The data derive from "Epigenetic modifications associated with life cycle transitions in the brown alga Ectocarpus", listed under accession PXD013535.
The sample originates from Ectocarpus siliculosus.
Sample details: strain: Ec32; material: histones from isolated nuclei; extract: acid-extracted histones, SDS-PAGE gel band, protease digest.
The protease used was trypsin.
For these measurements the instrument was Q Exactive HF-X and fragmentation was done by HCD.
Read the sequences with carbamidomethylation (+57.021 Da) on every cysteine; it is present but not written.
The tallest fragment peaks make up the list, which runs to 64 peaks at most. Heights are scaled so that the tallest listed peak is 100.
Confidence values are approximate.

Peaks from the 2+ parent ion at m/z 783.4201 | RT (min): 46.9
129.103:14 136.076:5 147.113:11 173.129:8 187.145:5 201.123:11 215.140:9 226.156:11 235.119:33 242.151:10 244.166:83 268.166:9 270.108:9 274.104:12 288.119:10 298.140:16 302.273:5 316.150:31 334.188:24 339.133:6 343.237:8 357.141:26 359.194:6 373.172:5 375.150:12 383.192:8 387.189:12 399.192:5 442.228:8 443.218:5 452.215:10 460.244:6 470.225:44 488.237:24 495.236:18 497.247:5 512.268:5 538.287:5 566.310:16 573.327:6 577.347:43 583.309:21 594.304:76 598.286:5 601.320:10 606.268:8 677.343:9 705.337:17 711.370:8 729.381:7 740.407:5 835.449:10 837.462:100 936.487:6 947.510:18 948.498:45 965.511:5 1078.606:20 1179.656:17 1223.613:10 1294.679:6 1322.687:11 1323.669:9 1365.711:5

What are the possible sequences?
LSDATLQPYPHVPK
Certainty: firm, 99%

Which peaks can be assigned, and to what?
  129.103 y1-H2O
  136.076 Y immonium
  147.113 y1
  173.129 a2
  187.145 internal TL-CO
  201.123 b2
  215.140 internal TL
  226.156 y2-H2O
  235.119 internal PH
  242.151 internal LQ
  244.166 y2
  270.108 internal DAT-H2O
  274.104 internal SDA
  288.119 internal DAT
  298.140 b3-H2O
  316.150 b3
  334.188 internal PHV
  343.237 y3
  359.194 a4
  375.150 internal SDAT
  387.189 b4
  460.244 a5
  470.225 b5-H2O
  488.237 b5
  495.236 internal PYPH
  573.327 a6
  577.347 y5
  583.309 b6-H2O
  594.304 internal PYPHV
  601.320 b6
  711.370 b7-H2O
  729.381 b7
  740.407 y6
  837.462 y7
  948.498 y8-NH3
  965.511 y8
  1078.606 y9
  1179.656 y10
  1223.613 b11
  1294.679 a12
  1322.687 b12
  1365.711 y12

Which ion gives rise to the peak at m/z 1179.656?
The peak at m/z 1179.656 is assigned to y10, which represents the last 10 residues (TLQPYPHVPK), charge 1+.

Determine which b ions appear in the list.
b2, b3, b4, b5, b6, b7, b11 and b12.

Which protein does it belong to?
Uncharacterized protein (Esi_0228_0033, D7FS72), residues 11 to 24.

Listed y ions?
y1, y2, y3, y5, y6, y7, y8, y9, y10 and y12.